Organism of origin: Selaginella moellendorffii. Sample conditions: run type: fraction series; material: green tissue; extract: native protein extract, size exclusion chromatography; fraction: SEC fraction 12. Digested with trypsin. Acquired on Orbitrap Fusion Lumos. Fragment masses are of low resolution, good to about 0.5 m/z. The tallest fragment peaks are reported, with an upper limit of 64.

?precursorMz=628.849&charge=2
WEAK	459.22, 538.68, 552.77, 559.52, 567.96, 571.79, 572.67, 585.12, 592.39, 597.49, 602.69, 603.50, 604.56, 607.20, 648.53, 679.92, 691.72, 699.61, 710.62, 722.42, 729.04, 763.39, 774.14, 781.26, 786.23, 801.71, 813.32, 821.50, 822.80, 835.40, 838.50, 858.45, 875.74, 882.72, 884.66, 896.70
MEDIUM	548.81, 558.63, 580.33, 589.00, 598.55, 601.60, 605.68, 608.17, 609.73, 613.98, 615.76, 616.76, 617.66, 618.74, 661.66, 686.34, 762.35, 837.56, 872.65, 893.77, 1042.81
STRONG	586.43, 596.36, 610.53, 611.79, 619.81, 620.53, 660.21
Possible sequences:
* LAAAEAEIAELR [low]
Fragment annotation: y5 at 601.60, p-18(2+) at 619.81